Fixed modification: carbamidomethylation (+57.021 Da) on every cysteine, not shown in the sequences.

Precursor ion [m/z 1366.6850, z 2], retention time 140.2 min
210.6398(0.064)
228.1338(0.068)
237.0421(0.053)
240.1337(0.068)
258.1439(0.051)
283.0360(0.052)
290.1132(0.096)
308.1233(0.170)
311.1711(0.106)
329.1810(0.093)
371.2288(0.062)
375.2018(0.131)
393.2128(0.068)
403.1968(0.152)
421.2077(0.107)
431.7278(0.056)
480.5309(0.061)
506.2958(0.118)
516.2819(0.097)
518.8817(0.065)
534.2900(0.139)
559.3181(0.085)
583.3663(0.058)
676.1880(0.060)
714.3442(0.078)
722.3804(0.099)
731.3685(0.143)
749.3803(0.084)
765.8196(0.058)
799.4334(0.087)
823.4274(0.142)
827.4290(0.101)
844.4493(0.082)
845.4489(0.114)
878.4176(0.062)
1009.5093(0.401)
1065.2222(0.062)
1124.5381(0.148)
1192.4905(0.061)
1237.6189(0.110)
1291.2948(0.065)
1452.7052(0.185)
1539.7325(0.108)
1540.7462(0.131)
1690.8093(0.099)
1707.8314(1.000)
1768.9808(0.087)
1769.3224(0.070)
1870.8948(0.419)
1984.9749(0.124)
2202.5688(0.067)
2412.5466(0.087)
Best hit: YGSIINTIYPASGGTIDWTYNQGIK
Certainty: near certain, 99%
Formula: C125H186N30O39 | Cleavages seen: 14 of 24 | Protein: Carboxypeptidase A1 (CPA1, A0A671V097) | Location: 363-387 | Protein's organism: Sparus aurata | Precursor neutral mass: 2731.355 Da | Order not fixed by the main ion series: Y1-S3, N6-T7, P10-A11, G13-T15, N21-K25
Peak annotations: 228.1338 (internal-IN) | 240.1337 (internal-GSI-18) | 258.1439 (internal-GSI) | 290.1132 (b(3)-18) | 308.1233 (b(3)) | 311.1711 (internal-INT-18) | 329.1810 (internal-INT) | 371.2288 (internal-GSII) | 393.2128 (a(4)) | 403.1968 (b(4)-18) | 421.2077 (b(4)) | 506.2958 (a(5)) | 516.2819 (b(5)-18) | 534.2900 (b(5)) | 559.3181 (y(5)) | 722.3804 (y(6)) | 731.3685 (b(7)-18) | 749.3803 (b(7)) | 823.4274 (y(7)) | 844.4493 (b(8)-18) | 1009.5093 (y(8)) | 1124.5381 (y(9)) | 1237.6189 (y(10)) | 1452.7052 (y(13)) | 1539.7325 (y(14)) | 1540.7462 (y(14) 13C) | 1690.8093 (y(16)-17) | 1707.8314 (y(16)) | 1870.8948 (y(17))

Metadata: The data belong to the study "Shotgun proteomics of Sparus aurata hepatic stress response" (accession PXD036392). Source organism: Sparus aurata. The sample: material: liver; trial: hypoxia; time: 48 h. Proteolytic enzyme: trypsin. MS used: Q Exactive.